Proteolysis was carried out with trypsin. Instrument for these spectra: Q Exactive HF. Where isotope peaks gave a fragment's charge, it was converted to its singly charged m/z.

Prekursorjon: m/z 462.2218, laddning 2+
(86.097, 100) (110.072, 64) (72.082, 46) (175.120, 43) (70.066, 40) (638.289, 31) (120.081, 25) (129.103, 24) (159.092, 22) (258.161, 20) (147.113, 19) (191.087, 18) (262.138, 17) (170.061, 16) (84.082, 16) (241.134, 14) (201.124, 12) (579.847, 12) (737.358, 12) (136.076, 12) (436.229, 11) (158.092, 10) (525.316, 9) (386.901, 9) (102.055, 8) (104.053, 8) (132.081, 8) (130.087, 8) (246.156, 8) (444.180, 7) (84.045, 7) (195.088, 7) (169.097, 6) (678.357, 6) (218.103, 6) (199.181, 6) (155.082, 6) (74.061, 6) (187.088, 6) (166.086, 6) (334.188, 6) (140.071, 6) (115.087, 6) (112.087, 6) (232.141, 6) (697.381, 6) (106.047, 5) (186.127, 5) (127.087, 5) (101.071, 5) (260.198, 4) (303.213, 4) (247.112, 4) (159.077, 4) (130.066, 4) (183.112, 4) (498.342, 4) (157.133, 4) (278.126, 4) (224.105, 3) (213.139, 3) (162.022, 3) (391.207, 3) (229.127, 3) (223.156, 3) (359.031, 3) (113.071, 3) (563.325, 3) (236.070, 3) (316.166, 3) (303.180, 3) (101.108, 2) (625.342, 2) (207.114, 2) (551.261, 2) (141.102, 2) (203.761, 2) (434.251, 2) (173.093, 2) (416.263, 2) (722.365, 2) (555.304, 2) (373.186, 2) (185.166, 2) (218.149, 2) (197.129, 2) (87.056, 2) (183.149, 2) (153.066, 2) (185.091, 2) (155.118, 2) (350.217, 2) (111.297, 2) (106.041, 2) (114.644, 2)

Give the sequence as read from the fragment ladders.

The precursor ion (m/z 462.2218, charge 2+) has a neutral mass of 922.429 Da.

The y ladder begins at 19.018 (water plus a proton) and is read from the C-terminus:
y1 175.120: +156.102 = R
y3 436.229: +261.109 = perhaps F + N (order unknown)
y4 551.261: +115.032 = D
y5 638.289: +87.028 = S
y6 737.358: +99.069 = V
Intact peptide (MH+) less the final y ion: 186.08 = W

Sequence with mass gaps: WVSD[261.109 Da]R.

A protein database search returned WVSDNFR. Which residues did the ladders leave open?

261.109 Da is NF, whose residues add up to 261.111.
The whole peptide comes to 922.430 Da, against 922.429 measured.

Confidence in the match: 98%
Assignments:
72.08: Imm-V
87.06: Imm-N
112.09: Imm-R-NH3
120.08: Imm-F
158.09: y1-NH3
159.09: Imm-W
175.12: y1
258.16: a2
373.19: b3
436.23: y3
551.26: y4
638.29: y5
737.36: y6